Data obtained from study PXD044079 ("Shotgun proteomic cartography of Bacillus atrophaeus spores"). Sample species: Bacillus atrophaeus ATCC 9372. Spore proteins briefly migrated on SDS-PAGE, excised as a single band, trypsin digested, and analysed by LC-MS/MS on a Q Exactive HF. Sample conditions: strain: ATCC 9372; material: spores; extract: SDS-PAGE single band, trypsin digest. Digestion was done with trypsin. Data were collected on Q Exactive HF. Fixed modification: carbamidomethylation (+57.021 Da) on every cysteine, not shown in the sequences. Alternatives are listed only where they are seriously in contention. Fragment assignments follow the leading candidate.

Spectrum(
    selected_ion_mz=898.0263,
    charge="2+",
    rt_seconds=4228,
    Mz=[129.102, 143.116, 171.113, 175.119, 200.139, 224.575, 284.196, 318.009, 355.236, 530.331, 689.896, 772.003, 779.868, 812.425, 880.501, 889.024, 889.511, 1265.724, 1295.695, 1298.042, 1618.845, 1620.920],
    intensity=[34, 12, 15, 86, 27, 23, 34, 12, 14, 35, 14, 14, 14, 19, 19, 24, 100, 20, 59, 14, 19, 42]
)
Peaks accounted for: {"175.12": "y1 +R", "530.33": "y4 +IIE", "171.11": "b2 +GI", "284.20": "b3 +L", "355.24": "b4 +A", "1265.72": "b12", "1620.92": "b15 +IIE", "1295.70": "y11-NH3", "143.12": "a2", "889.02": "prec-H2O++", "889.51": "prec-NH3++", "200.14": "internal AK"}
Assignment: GILAKPLREGTEIIER (confidence 0.90)
Modified residues: none | Elemental formula: C79H139N23O24 | Monoisotopic mass: 1794.0363 Da | Precursor error: +1.0 ppm | Explained intensity: 72% | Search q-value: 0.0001 | Source protein: DNA-directed RNA polymerase subunit beta' (rpoC, A0ABM5M3F4) | Location: 823-838 | Species: Bacillus atrophaeus | Neutral mass: 1794.038 Da